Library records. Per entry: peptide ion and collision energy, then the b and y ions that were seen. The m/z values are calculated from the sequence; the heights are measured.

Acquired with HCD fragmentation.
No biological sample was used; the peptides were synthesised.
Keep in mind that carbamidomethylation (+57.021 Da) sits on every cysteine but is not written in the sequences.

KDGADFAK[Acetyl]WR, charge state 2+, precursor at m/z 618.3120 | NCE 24
m/z 1107.522 intensiteit 100 (y9)
m/z 992.495 intensiteit 59 (y8)
m/z 749.409 intensiteit 51 (y5)
m/z 487.215 intensiteit 45 (b5)
m/z 864.436 intensiteit 30 (y6)
m/z 602.341 intensiteit 21 (y4)
m/z 244.129 intensiteit 20 (b2)
m/z 531.304 intensiteit 15 (y3)
m/z 175.119 intensiteit 11 (y1)
m/z 361.198 intensiteit 11 (y2)
m/z 875.426 intensiteit 8 (b8)
m/z 935.473 intensiteit 8 (y7)
m/z 372.188 intensiteit 7 (b4)
m/z 634.283 intensiteit 6 (b6)
m/z 705.320 intensiteit 3 (b7)
m/z 375.208 intensiteit 2 (y5^2)

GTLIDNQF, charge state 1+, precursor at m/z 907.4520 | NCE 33
m/z 272.160 intensiteit 100 (b3)
m/z 294.145 intensiteit 50 (y2)
m/z 385.245 intensiteit 42 (b4)
m/z 408.188 intensiteit 25 (y3)
m/z 500.271 intensiteit 21 (b5)
m/z 742.373 intensiteit 21 (b7)
m/z 614.314 intensiteit 17 (b6)
m/z 159.076 intensiteit 12 (b2)
m/z 166.086 intensiteit 8 (y1)

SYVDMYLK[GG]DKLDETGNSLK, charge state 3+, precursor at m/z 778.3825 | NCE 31
m/z 992.488 intensiteit 100 (y16^2)
m/z 1042.022 intensiteit 88 (y17^2)
m/z 251.103 intensiteit 87 (b2)
m/z 869.455 intensiteit 55 (y14^2)
m/z 934.975 intensiteit 42 (y15^2)
m/z 787.923 intensiteit 34 (y13^2)
m/z 731.381 intensiteit 29 (y12^2)
m/z 863.411 intensiteit 21 (y8)
m/z 976.495 intensiteit 16 (y9)
m/z 465.198 intensiteit 14 (b4)
m/z 748.384 intensiteit 12 (y7)
m/z 1219.616 intensiteit 11 (y11)
m/z 350.171 intensiteit 9 (b3)
m/z 619.341 intensiteit 9 (y6)
m/z 147.113 intensiteit 8 (y1)
m/z 1104.589 intensiteit 8 (y10)
m/z 518.293 intensiteit 6 (y5)
m/z 347.229 intensiteit 5 (y3)
m/z 610.312 intensiteit 4 (y11^2)
m/z 260.197 intensiteit 3 (y2)
m/z 461.272 intensiteit 3 (y4)
m/z 552.798 intensiteit 3 (y10^2)
m/z 1123.554 intensiteit 3 (y18^2)
m/z 1461.754 intensiteit 3 (y12)

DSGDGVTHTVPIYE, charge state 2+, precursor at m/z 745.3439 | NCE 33
m/z 311.124 intensiteit 100 (y2)
m/z 969.427 intensiteit 44 (b10)
m/z 870.359 intensiteit 31 (b9)
m/z 1179.564 intensiteit 29 (b12)
m/z 521.261 intensiteit 26 (y4)
m/z 148.060 intensiteit 25 (y1)
m/z 769.311 intensiteit 10 (b8)
m/z 1066.480 intensiteit 8 (b11)
m/z 533.744 intensiteit 7 (b11^2)
m/z 203.066 intensiteit 4 (b2)
m/z 485.217 intensiteit 3 (b10^2)
m/z 260.088 intensiteit 2 (b3)
m/z 375.115 intensiteit 2 (b4)
m/z 424.208 intensiteit 2 (y3)
m/z 432.136 intensiteit 2 (b5)
m/z 435.683 intensiteit 2 (b9^2)
m/z 531.205 intensiteit 2 (b6)
m/z 632.252 intensiteit 2 (b7)
m/z 959.483 intensiteit 2 (y8)
m/z 590.286 intensiteit 1 (b12^2)
m/z 858.436 intensiteit 1 (y7)
m/z 1342.627 intensiteit 1 (b13)

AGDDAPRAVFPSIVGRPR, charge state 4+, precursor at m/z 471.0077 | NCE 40
m/z 508.304 intensiteit 100 (y14^3)
m/z 603.995 intensiteit 80 (y17^3)
m/z 441.269 intensiteit 72 (y8^2)
m/z 546.646 intensiteit 55 (y15^3)
m/z 584.363 intensiteit 47 (y5)
m/z 485.294 intensiteit 41 (y4)
m/z 129.066 intensiteit 35 (b2)
m/z 584.988 intensiteit 29 (y16^3)
m/z 175.119 intensiteit 26 (y1)
m/z 484.625 intensiteit 26 (y13^3)
m/z 272.172 intensiteit 25 (y2)
m/z 514.804 intensiteit 22 (y9^2)
m/z 599.856 intensiteit 20 (y11^2)
m/z 292.685 intensiteit 18 (y5^2)
m/z 784.479 intensiteit 16 (y7)
m/z 881.532 intensiteit 15 (y8)
m/z 349.227 intensiteit 13 (y6^2)
m/z 428.273 intensiteit 12 (y3)
m/z 697.447 intensiteit 11 (y6)
m/z 392.743 intensiteit 10 (y7^2)
m/z 683.311 intensiteit 10 (b7)
m/z 244.093 intensiteit 9 (b3)
m/z 564.338 intensiteit 8 (y10^2)
m/z 359.120 intensiteit 6 (b4)
m/z 243.151 intensiteit 5 (y4^2)
m/z 294.515 intensiteit 3 (y8^3)
m/z 342.159 intensiteit 3 (b7^2)
m/z 726.433 intensiteit 3 (y13^2)
m/z 452.274 intensiteit 2 (y12^3)
m/z 853.416 intensiteit 2 (b9)
m/z 1028.600 intensiteit 2 (y9)
m/z 214.640 intensiteit 1 (y3^2)

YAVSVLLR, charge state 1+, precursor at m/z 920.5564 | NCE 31
m/z 175.119 intensiteit 100 (y1)
m/z 288.203 intensiteit 16 (y2)
m/z 334.176 intensiteit 16 (b3)
m/z 421.208 intensiteit 16 (b4)
m/z 235.108 intensiteit 15 (b2)
m/z 520.277 intensiteit 12 (b5)

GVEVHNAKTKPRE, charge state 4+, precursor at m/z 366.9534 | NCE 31
m/z 401.214 intensiteit 100 (y3)
m/z 540.799 intensiteit 86 (y9^2)
m/z 360.868 intensiteit 72 (y9^3)
m/z 630.357 intensiteit 48 (y5)
m/z 472.270 intensiteit 43 (y8^2)
m/z 529.309 intensiteit 26 (y4)
m/z 387.884 intensiteit 22 (b11^3)
m/z 393.891 intensiteit 22 (y10^3)
m/z 157.097 intensiteit 18 (b2)
m/z 436.905 intensiteit 15 (y11^3)
m/z 415.248 intensiteit 14 (y7^2)
m/z 829.489 intensiteit 14 (y7)
m/z 590.333 intensiteit 12 (y10^2)
m/z 379.730 intensiteit 11 (y6^2)
m/z 148.060 intensiteit 9 (y1)
m/z 532.796 intensiteit 9 (b10^2)
m/z 758.452 intensiteit 9 (y6)
m/z 943.532 intensiteit 9 (y8)
m/z 315.682 intensiteit 8 (y5^2)
m/z 265.158 intensiteit 6 (y4^2)

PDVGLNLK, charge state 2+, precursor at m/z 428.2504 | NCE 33
m/z 213.087 intensiteit 100 (b2)
m/z 758.441 intensiteit 96 (y7)
m/z 544.345 intensiteit 65 (y5)
m/z 643.414 intensiteit 63 (y6)
m/z 374.240 intensiteit 37 (y3)
m/z 147.113 intensiteit 33 (y1)
m/z 260.197 intensiteit 26 (y2)
m/z 312.155 intensiteit 12 (b3)
m/z 369.177 intensiteit 12 (b4)
m/z 487.324 intensiteit 12 (y4)
m/z 596.304 intensiteit 9 (b6)
m/z 482.261 intensiteit 7 (b5)
m/z 244.166 intensiteit 2 (y4^2)
m/z 709.388 intensiteit 1 (b7)

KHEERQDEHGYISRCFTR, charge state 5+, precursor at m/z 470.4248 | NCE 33
m/z 580.287 intensiteit 100 (y9^2)
m/z 470.245 intensiteit 61 (y7^2)
m/z 551.777 intensiteit 38 (y8^2)
m/z 175.119 intensiteit 27 (y1)
m/z 694.985 intensiteit 27 (y16^3)
m/z 432.880 intensiteit 25 (y10^3)
m/z 413.703 intensiteit 18 (y6^2)
m/z 462.220 intensiteit 14 (b7^2)
m/z 475.895 intensiteit 14 (y11^3)
m/z 651.971 intensiteit 12 (y15^3)
m/z 470.545 intensiteit 11 (b11^3)
m/z 526.741 intensiteit 11 (b8^2)
m/z 648.817 intensiteit 11 (y10^2)
m/z 583.266 intensiteit 9 (y4)
m/z 713.338 intensiteit 7 (y11^2)
m/z 276.167 intensiteit 5 (y2)
m/z 423.235 intensiteit 5 (y3)
m/z 395.204 intensiteit 4 (b3)
m/z 397.183 intensiteit 4 (b9^3)
m/z 508.239 intensiteit 4 (b12^3)
m/z 608.957 intensiteit 4 (y14^3)
m/z 623.782 intensiteit 4 (b10^2)
m/z 705.313 intensiteit 4 (b11^2)
m/z 266.161 intensiteit 2 (b2)